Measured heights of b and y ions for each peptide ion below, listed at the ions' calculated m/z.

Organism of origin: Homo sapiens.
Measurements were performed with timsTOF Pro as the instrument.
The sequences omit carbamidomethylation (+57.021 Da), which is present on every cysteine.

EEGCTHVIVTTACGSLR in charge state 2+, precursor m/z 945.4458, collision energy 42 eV
432.257 / 532 [y4]
577.192 / 743 [b5]
714.251 / 504 [b6]
764.372 / 679 [y7]
813.320 / 624 [b7]
865.420 / 330 [y8]
926.404 / 605 [b8]
964.488 / 587 [y9]
1077.572 / 1000 [y10]
1176.641 / 605 [y11]
1227.567 / 83 [b11]

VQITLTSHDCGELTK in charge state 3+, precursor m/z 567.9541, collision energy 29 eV
248.160 / 322 [y2]
341.218 / 1000 [b3]
361.245 / 317 [y3]
498.261 / 262 [b9++]
523.732 / 594 [y9++]
547.309 / 64 [y5]
574.256 / 233 [y10++]
630.798 / 391 [y11++]
681.322 / 634 [y12++]
707.339 / 346 [y6]
737.864 / 956 [y13++]
801.893 / 540 [y14++]
822.366 / 391 [y7]
880.489 / 243 [b8]
959.425 / 366 [y8]
1046.457 / 748 [y9]
1147.505 / 441 [y10]
1341.610 / 302 [b12]
1361.637 / 272 [y12]

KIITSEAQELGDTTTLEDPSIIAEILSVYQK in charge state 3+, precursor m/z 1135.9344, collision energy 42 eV
436.248 / 329 [b8++]
438.235 / 522 [y3]
537.303 / 353 [y4]
624.335 / 353 [y5]
672.393 / 382 [b6]
730.922 / 541 [y13++]
737.419 / 280 [y6]
743.430 / 449 [b7]
788.435 / 469 [y14++]
794.907 / 512 [b15++]
850.503 / 193 [y7]
915.970 / 396 [b17++]
973.484 / 604 [b18++]
979.546 / 343 [y8]
1050.583 / 304 [y9]
1065.526 / 1000 [b20++]
1113.615 / 348 [b10]
1122.068 / 357 [b21++]
1163.667 / 188 [y10]
1203.636 / 140 [y22++]
1335.192 / 155 [b25++]
1460.836 / 319 [y13]

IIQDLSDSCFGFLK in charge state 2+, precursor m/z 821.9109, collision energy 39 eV
260.197 / 1000 [y2]
464.287 / 507 [y4]
470.261 / 687 [b4]
583.345 / 453 [b5]
611.355 / 67 [y5]
771.386 / 626 [y6]
785.404 / 387 [b7]
858.418 / 447 [y7]
973.445 / 427 [y8]
1060.477 / 267 [y9]
1173.561 / 740 [y10]
1179.535 / 573 [b10]
1383.625 / 73 [b12]
1416.646 / 287 [y12]
1529.730 / 513 [y13]

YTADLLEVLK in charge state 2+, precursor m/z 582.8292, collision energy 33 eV
359.265 / 746 [y3]
488.308 / 373 [y4]
601.392 / 532 [y5]
677.350 / 1000 [b6]
714.476 / 730 [y6]
829.503 / 397 [y7]
900.540 / 500 [y8]
1001.588 / 643 [y9]

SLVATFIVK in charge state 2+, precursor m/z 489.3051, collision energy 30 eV
506.334 / 670 [y4]
607.381 / 278 [y5]
678.419 / 526 [y6]
777.487 / 1000 [y7]
831.497 / 546 [b8]

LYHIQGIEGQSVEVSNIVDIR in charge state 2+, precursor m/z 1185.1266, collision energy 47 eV
414.214 / 531 [b3]
615.382 / 1000 [y5]
655.356 / 1000 [b5]
712.378 / 656 [b6]
816.457 / 469 [y7]
825.462 / 667 [b7]
954.504 / 719 [b8]
1011.526 / 896 [b9]
1044.568 / 479 [y9]
1226.616 / 344 [b11]
1230.669 / 646 [y11]
1415.749 / 833 [y13]

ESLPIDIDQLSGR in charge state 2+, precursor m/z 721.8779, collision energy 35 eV
330.166 / 704 [b3]
560.315 / 966 [y5]
675.342 / 551 [y6]
788.426 / 881 [y7]
903.453 / 1000 [y8]
1016.537 / 576 [y9]
1113.590 / 186 [y10]
1226.674 / 356 [y11]

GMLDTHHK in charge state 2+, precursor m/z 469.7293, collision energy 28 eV
284.172 / 363 [y2]
421.231 / 409 [y3]
522.278 / 181 [y4]
637.305 / 1000 [y5]
750.389 / 274 [y6]